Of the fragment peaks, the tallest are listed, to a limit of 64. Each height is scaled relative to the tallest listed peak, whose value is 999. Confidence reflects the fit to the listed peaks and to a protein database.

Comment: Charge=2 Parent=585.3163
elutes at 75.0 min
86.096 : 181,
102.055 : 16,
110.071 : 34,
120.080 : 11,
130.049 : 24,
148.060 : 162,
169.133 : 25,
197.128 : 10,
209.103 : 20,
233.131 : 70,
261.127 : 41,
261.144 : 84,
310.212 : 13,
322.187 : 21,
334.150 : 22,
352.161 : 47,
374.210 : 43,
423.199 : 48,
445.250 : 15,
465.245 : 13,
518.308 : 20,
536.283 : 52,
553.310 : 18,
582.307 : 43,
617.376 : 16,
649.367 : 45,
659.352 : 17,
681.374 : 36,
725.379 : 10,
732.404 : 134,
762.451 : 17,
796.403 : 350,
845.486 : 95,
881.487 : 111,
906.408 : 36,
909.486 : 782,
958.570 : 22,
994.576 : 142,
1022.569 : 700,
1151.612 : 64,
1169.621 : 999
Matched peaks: [(86.096, "L/I immonium"), (102.055, "E immonium"), (110.071, "H immonium"), (130.049, "y1-H2O"), (148.060, "y1"), (197.128, "b2-CH4SO"), (209.103, "int. AH"), (233.131, "a2"), (261.127, "b2"), (261.144, "y2"), (310.212, "b3-CH4SO"), (322.187, "int. LAH"), (352.161, "int. HVD"), (374.210, "b3"), (423.199, "int. AHVD"), (445.250, "b4"), (465.245, "int. HVDL"), (518.308, "b5-CH4SO"), (582.307, "b5"), (617.376, "b6-CH4SO"), (681.374, "b6"), (725.379, "y6"), (732.404, "b7-CH4SO"), (796.403, "b7"), (845.486, "b8-CH4SO"), (881.487, "a8"), (909.486, "b8"), (958.570, "b9-CH4SO"), (994.576, "a9"), (1022.569, "b9"), (1169.621, "parent")]
Rank 1: M[+15.9949]LLAHVDLIE (almost certain, 99%)
Molecular formula: C52H88N12O16S
Theoretical neutral mass: 1168.6162 Da
Error: +1.6 ppm
Intensity explained: 93%
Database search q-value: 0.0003
Organism: Homo sapiens
Observed mass: 1168.618 Da
Residues whose order the peaks leave open: M1-L2

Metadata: The analysed material came from Homo sapiens. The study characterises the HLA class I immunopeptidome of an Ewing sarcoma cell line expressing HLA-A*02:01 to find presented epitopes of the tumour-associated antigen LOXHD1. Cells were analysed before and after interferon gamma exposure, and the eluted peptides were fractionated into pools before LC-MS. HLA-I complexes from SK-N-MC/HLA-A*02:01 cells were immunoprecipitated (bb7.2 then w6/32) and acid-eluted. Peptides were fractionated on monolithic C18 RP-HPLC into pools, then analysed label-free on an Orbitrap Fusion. Conditions of this sample: run type: fraction series; strain: SK-N-MC expressing HLA-A*02:01; material: cells; health: Ewing sarcoma; treatment: untreated; extract: HLA class I peptides (bb7.2 immunoprecipitation); fraction: 1. Digestion enzyme: none used. The instrument used was Orbitrap Fusion.